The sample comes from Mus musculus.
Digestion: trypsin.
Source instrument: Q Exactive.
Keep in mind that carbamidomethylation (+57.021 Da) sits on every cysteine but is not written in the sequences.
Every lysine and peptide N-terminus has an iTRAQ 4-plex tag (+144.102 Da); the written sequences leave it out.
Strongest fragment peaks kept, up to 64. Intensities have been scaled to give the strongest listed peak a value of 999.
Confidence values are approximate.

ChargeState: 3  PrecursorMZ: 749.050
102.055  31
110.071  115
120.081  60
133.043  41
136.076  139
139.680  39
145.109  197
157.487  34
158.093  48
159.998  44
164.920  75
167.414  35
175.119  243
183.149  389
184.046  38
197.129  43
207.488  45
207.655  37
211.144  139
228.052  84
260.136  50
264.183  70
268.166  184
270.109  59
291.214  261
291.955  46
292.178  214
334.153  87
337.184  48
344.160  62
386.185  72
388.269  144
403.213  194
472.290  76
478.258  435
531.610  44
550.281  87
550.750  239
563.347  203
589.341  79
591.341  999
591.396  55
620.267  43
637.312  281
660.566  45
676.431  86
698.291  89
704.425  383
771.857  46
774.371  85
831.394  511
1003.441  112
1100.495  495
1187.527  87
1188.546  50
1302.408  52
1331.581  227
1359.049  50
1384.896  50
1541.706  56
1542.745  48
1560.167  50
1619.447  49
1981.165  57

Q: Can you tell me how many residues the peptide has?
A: 19 residues in total.

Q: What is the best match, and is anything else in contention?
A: FWLIPIGSSPGDGHSFPMR
Est. probability: 0.99
Alternatives: none

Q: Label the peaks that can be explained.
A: 110.071 = H immonium, 120.081 = F immonium, 145.109 = whole tag, 158.093 = y1-NH3, 175.119 = y1, 183.149 = internal IP-CO, 211.144 = internal IP, 264.183 = a1, 268.166 = internal PIG, 270.109 = internal PGD, 292.178 = b1, 386.185 = y3-NH3, 403.213 = y3, 478.258 = b2, 550.281 = y4, 550.750 = y10(2+), 563.347 = a3, 591.341 = b3, 637.312 = y5, 676.431 = a4, 704.425 = b4, 774.371 = y6, 831.394 = y7, 1003.441 = y9, 1100.495 = y10, 1187.527 = y11, 1331.581 = y13, 1541.706 = y15